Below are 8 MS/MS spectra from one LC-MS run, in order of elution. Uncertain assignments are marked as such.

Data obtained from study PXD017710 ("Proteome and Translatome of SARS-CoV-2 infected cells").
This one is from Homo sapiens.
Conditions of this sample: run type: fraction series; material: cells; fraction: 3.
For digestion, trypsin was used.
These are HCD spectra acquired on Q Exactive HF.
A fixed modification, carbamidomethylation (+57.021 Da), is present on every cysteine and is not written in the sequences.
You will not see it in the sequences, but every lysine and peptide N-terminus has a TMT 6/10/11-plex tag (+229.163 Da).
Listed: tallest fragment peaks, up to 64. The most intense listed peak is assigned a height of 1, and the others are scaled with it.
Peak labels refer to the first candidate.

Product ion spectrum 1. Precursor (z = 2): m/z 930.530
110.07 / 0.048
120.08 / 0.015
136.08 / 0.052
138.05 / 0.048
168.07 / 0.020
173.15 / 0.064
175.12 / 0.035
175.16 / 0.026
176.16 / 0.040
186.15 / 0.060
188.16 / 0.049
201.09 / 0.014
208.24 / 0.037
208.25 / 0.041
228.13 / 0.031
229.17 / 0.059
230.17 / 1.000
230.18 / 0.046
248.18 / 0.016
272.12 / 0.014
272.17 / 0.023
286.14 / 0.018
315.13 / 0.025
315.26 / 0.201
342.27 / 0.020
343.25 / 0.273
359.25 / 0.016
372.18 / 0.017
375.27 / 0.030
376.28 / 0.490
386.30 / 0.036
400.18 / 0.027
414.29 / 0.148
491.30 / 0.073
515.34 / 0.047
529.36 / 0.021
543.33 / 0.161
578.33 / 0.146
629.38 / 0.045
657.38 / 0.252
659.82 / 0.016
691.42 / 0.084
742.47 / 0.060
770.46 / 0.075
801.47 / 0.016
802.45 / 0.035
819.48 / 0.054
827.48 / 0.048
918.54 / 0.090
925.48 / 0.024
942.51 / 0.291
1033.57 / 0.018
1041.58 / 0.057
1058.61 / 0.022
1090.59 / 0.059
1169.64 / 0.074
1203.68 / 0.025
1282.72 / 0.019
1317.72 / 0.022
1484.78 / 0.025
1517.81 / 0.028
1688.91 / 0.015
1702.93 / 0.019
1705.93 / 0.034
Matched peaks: {"y1": 376.28, "y2": 491.30, "y3": 578.33, "y4": 691.42, "y5": 819.48, "y6": 918.54, "y7": 1033.57, "y8": 1090.59, "y9": 1203.68, "y10": 1317.72, "y12": 1517.81, "b1": 343.25, "b2": 414.29, "b3": 543.33, "b4": 657.38, "b5": 770.46, "b6": 827.48, "b7": 942.51, "b8": 1041.58, "b9": 1169.64, "b10": 1282.72, "b12": 1484.78, "y1-NH3": 359.25, "y5-H2O": 801.47, "y5-NH3": 802.45, "b7-NH3": 925.48, "a1": 315.26, "a2": 386.30, "a3": 515.34, "a4": 629.38, "a5": 742.47, "AE internal": 201.09, "NL internal": 228.13, "GDV internal": 272.12, "LGD internal": 286.14, "AEN internal": 315.13, "NLGD internal": 400.18, "intact tag": 230.17}
Potential peptides:
1. IAENLGDVQISDK (99%)
Intensity explained: 82%
Precursor neutral mass: 1859.045 Da

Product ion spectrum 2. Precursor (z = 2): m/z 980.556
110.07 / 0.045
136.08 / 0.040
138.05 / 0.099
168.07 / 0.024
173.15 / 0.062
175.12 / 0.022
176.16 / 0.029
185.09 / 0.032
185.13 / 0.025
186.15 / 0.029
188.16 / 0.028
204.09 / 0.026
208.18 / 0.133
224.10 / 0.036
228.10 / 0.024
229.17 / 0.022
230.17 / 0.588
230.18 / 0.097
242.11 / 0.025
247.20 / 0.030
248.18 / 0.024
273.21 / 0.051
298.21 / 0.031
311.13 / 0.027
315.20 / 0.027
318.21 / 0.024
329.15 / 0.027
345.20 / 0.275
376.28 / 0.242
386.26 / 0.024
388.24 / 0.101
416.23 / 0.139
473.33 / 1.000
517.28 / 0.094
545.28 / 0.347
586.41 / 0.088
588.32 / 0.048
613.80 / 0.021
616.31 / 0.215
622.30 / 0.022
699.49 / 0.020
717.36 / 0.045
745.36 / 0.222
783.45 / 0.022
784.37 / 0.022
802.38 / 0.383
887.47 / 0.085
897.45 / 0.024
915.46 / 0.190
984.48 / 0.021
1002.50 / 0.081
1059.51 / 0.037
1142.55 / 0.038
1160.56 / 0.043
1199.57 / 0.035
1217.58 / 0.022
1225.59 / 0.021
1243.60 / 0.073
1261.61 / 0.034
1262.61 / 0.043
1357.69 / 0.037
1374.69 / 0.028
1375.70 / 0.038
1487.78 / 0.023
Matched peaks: {"y1": 376.28, "y2": 473.33, "y3": 586.41, "y4": 699.49, "b1": 345.20, "b2": 416.23, "b3": 545.28, "b4": 616.31, "b5": 745.36, "b6": 802.38, "b7": 915.46, "b8": 1002.50, "b9": 1059.51, "b10": 1160.56, "b11": 1261.61, "b12": 1374.69, "b13": 1487.78, "b6-H2O": 784.37, "b7-H2O": 897.45, "b8-H2O": 984.48, "b10-H2O": 1142.55, "b11-H2O": 1243.60, "a2": 388.24, "a3": 517.28, "a4": 588.32, "a5": 717.36, "a7": 887.47, "intact tag": 230.17, "b11 isotope": 1262.61, "b12 isotope": 1375.70}
Potential peptides:
1. DAEAEGLSGTTLLPK (99%)
Intensity explained: 79%
Precursor neutral mass: 1959.097 Da

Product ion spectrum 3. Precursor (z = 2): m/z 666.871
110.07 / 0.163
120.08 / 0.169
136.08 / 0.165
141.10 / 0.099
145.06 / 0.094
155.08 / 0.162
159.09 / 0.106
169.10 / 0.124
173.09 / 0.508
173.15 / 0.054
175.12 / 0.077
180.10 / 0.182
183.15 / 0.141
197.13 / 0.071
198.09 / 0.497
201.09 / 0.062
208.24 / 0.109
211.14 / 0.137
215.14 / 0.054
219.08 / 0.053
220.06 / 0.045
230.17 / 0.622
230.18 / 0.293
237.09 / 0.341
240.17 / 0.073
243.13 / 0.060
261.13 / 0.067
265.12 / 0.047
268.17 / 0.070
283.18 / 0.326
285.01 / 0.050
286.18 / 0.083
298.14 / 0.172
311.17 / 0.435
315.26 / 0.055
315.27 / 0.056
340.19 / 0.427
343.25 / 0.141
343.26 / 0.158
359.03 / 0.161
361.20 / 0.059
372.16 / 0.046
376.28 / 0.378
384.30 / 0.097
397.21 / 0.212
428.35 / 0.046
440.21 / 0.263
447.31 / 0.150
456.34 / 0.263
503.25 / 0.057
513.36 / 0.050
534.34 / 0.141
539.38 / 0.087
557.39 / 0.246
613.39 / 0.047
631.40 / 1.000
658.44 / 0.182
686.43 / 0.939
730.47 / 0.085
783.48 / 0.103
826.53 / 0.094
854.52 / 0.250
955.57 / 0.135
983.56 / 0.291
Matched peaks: {"y2": 237.09, "b1": 343.25, "b2": 456.34, "b3": 557.39, "b4": 686.43, "b5": 783.48, "b6": 854.52, "b7": 983.56, "y2-CH4SO": 173.09, "y2-H2O": 219.08, "y3-CH4SO": 286.18, "b3-H2O": 539.38, "a1": 315.26, "a2": 428.35, "a4": 658.44, "a6": 826.53, "a7": 955.57, "EPA internal": 298.14, "intact tag": 230.17}
Potential peptides:
1. LITEPAEIM[Oxidation]A (85%)
Intensity explained: 39%
Precursor neutral mass: 1331.727 Da

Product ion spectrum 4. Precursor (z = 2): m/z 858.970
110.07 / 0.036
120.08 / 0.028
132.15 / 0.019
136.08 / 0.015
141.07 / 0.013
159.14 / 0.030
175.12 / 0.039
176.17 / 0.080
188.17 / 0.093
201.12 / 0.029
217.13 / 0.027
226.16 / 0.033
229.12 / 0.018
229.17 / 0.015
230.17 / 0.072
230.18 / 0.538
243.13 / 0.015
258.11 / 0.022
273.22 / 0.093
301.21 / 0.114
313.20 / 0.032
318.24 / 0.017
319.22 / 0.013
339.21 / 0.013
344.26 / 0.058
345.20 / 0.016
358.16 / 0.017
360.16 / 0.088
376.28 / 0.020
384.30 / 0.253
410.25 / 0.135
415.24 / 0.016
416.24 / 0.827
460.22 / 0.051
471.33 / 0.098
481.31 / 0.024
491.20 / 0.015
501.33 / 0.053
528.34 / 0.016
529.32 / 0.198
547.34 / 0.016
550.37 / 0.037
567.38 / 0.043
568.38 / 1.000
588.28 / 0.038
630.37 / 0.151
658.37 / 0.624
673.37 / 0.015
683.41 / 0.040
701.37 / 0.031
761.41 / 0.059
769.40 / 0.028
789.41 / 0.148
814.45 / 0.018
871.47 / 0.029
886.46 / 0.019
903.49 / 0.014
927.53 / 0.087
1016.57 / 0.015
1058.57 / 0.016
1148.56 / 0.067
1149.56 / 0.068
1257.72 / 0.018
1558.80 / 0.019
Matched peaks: {"y1": 175.12, "y8": 903.49, "y9": 1016.57, "y11": 1257.72, "b1": 345.20, "b2": 460.22, "b3": 588.28, "b4": 701.37, "b5": 814.45, "b6": 871.47, "y8-NH3": 886.46, "a4": 673.37, "intact tag": 230.17}
Potential peptides:
1. DDQILGLTSQLER (90%)
Intensity explained: 6%
Precursor neutral mass: 1715.925 Da

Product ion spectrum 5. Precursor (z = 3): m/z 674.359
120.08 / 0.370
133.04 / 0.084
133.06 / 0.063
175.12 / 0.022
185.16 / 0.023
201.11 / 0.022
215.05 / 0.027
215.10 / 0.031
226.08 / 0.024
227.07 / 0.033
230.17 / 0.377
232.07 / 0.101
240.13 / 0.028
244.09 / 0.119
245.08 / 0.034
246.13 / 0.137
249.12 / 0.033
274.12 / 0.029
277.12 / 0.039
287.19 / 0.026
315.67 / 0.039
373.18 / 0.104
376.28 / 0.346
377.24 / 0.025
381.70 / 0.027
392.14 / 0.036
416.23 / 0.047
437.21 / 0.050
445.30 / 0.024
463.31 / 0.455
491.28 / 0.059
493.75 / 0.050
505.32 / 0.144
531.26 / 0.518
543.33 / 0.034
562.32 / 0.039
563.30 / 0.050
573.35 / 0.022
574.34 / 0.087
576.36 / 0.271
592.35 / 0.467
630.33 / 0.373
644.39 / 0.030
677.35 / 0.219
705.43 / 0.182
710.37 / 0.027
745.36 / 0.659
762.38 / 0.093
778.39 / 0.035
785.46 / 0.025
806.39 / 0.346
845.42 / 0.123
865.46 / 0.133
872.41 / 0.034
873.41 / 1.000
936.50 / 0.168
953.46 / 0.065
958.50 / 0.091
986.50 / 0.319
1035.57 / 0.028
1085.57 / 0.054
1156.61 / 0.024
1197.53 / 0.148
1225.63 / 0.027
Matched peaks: {"y1": 376.28, "y2": 463.31, "y3": 592.35, "y4": 705.43, "y5": 865.46, "y6": 936.50, "y7": 1035.57, "b1": 287.19, "b2": 416.23, "b3": 531.26, "b4": 630.33, "b5": 745.36, "b6": 873.41, "b7": 986.50, "b8": 1085.57, "b9": 1156.61, "y2-H2O": 445.30, "y3-H2O": 574.34, "a6": 845.42, "a7": 958.50, "DV internal": 215.10, "ED-H2O internal": 227.07, "AC internal": 232.07, "DQ internal": 244.09, "ED internal": 245.08, "CI-CO internal": 246.13, "CI internal": 274.12, "C(cam) immonium": 133.04, "intact tag": 230.17}
Potential peptides:
1. GEDVDQLVACIESK (99%)
Intensity explained: 70%
Precursor neutral mass: 2020.055 Da

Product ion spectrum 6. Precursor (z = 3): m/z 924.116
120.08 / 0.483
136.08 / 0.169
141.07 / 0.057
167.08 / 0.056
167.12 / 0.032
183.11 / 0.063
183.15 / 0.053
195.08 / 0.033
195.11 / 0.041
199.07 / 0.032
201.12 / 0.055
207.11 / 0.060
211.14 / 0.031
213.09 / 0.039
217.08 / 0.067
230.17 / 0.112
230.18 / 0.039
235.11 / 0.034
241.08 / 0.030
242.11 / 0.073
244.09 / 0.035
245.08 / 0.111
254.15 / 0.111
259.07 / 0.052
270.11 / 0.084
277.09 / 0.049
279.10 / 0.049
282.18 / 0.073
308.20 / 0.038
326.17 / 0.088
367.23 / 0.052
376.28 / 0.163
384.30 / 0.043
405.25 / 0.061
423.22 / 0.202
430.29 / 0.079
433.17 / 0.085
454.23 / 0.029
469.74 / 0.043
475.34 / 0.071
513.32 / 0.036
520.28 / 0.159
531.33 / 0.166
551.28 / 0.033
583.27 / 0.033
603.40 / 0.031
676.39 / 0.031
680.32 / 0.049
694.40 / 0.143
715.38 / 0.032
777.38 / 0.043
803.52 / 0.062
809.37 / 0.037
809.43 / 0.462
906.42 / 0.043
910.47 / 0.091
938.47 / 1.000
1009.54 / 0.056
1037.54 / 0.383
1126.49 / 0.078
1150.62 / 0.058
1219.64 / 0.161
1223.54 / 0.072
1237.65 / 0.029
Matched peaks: {"b2": 430.29, "b3": 531.33, "b4": 694.40, "b5": 809.43, "b6": 938.47, "b7": 1037.54, "b8": 1150.62, "b9": 1237.65, "y2-H2O": 217.08, "y10-CH4SO": 1126.49, "y11-CH4SO": 1223.54, "b3-H2O": 513.32, "b4-H2O": 676.39, "b9-H2O": 1219.64, "a6": 910.47, "a7": 1009.54, "PP-CO internal": 167.12, "IS-H2O internal": 183.11, "PL-CO internal": 183.15, "PP internal": 195.11, "IS internal": 201.12, "SF-CO internal": 207.11, "PL internal": 211.14, "SF internal": 235.11, "DQ internal": 244.09, "DE internal": 245.08, "EM[Oxidation]-H2O internal": 259.07, "EM[Oxidation] internal": 277.09, "YD internal": 279.10, "PPL internal": 308.20, "PLD internal": 326.17, "PPPL internal": 405.25, "PPLD internal": 423.22, "PLDQ internal": 454.23, "PPPLD internal": 520.28, "PPLDQ internal": 551.28, "PLDQE internal": 583.27, "PPLDQE internal": 680.32, "F immonium": 120.08, "Y immonium": 136.08, "intact tag": 230.17}
Potential peptides:
1. SLTYDEVISFVPPPLDQEEM[Oxidation]ES (90%)
Intensity explained: 79%
Precursor neutral mass: 2769.326 Da

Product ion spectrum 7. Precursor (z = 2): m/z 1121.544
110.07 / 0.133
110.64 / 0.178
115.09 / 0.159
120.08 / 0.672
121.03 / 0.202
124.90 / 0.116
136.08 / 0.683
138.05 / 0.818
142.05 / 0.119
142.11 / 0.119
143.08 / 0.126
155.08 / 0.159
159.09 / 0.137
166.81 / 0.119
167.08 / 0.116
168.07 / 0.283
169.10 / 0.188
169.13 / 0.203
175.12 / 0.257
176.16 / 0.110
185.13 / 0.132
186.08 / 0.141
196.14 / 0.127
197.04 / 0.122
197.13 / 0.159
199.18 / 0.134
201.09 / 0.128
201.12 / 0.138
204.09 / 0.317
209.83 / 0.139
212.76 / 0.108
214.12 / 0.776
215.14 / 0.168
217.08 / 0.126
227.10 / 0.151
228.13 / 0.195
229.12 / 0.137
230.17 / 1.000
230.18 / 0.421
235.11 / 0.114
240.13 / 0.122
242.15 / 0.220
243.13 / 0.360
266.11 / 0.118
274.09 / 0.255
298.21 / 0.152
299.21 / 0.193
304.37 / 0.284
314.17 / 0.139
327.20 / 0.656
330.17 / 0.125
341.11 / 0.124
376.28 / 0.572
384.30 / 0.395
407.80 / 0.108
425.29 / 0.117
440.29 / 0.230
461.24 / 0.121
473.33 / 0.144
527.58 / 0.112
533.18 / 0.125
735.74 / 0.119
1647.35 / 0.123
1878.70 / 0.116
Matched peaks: none made
Potential peptides: not identified
Precursor neutral mass: 2241.073 Da

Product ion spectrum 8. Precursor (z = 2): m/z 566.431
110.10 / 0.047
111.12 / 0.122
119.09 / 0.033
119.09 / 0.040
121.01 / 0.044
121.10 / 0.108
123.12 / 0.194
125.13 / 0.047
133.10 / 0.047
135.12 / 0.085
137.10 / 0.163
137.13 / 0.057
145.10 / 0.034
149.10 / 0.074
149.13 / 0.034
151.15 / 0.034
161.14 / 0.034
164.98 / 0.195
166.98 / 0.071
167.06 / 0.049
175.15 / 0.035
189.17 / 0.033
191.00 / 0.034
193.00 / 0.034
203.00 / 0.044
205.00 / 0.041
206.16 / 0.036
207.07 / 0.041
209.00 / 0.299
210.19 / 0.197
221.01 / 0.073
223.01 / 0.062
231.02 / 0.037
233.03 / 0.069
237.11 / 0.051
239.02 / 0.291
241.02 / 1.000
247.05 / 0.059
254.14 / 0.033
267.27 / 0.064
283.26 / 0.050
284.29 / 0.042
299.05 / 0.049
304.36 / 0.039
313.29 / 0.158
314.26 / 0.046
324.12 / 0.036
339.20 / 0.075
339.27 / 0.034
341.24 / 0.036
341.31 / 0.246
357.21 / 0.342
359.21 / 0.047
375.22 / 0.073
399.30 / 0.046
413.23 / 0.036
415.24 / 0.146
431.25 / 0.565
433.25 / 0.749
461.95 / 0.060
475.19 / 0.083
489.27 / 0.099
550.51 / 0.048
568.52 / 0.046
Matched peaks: none made
Potential peptides: unidentified
Precursor neutral mass: 1130.847 Da